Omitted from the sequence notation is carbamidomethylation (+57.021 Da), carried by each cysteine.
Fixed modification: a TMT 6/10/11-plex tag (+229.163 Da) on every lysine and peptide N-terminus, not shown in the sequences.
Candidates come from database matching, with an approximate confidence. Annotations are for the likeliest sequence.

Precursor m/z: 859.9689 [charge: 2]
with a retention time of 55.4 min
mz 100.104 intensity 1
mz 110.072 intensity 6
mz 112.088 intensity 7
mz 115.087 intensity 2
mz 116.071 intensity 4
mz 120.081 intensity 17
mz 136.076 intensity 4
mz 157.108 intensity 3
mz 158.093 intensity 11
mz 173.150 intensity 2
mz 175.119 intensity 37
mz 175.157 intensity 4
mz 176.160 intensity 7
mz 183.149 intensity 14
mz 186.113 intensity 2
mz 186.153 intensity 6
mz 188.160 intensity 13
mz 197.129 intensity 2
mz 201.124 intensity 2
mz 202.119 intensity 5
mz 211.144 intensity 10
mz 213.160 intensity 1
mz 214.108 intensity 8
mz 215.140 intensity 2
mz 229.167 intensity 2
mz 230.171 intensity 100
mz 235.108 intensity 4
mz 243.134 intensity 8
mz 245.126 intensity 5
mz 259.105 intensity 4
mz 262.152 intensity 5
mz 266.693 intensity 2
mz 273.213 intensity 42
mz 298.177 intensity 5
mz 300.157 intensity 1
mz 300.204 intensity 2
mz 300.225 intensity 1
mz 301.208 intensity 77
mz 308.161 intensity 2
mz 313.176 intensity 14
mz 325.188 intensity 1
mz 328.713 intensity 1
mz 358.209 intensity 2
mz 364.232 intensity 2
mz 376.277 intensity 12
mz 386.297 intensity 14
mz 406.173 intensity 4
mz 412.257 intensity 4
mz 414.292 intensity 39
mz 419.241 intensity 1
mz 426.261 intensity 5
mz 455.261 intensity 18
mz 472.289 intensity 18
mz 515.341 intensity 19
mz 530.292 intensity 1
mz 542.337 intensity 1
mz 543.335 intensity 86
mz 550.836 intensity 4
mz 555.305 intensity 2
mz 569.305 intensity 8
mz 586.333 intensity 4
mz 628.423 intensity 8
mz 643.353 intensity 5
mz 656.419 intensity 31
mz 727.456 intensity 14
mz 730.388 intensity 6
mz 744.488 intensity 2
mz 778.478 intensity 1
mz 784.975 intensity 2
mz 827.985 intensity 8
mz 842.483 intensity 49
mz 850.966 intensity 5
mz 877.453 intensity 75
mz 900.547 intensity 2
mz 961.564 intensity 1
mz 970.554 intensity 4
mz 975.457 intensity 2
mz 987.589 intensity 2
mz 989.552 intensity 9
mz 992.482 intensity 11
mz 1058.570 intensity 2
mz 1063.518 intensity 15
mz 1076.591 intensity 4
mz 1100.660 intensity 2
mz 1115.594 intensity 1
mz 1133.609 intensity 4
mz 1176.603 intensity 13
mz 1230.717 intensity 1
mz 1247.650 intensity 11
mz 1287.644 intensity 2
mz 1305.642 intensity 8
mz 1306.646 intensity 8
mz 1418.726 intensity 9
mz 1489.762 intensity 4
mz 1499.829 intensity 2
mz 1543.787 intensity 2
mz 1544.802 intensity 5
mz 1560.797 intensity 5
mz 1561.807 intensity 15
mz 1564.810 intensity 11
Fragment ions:
175.119  y1
262.152  y2
472.289  y4
586.333  y5
643.353  y6
730.388  y7
877.453  y8
992.482  y9
1063.518  y10
1176.603  y11
1305.642  y12
1418.726  y13
301.208  b1
414.292  b2
543.335  b3
656.419  b4
727.456  b5
842.483  b6
989.552  b7
1076.591  b8
1133.609  b9
1247.650  b10
157.108  y1-18
158.093  y1-17
245.126  y2-17
358.209  y3-17
455.261  y4-17
569.305  y5-17
975.457  y9-17
1287.644  y12-18
1058.570  b8-18
1115.594  b9-18
273.213  a1
386.297  a2
515.341  a3
628.423  a4
850.966  prec-18(2+)
183.149  internal-PL-28
201.124  internal-LS
211.144  internal-PL
215.140  internal-LE-28
235.108  internal-FS
243.134  internal-LE
259.105  internal-SGN
298.177  internal-PLS
300.157  internal-IAD
325.188  internal-NPL
406.173  internal-FSGN
112.088  imm. R-17
120.081  imm. F
230.171  tag ion
1306.646  y12 13C
Interpretation: ALEIADFSGNPLSR
Confidence: 99%
Competing matches: none found
PTMs: only the fixed ones | Monoisotopic mass: 1717.9202 Da | Precursor mass error: +1.8 ppm | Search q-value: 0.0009 | Source protein: Protein scribble homolog (Scrib, Q80U72) | Location: 106-119 | Precursor neutral mass: 1717.923 Da

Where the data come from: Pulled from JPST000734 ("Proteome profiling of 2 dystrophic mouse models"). The sample under study is from Mus musculus. Digestion was done with trypsin. Note that the data were acquired on Q Exactive with HCD fragmentation.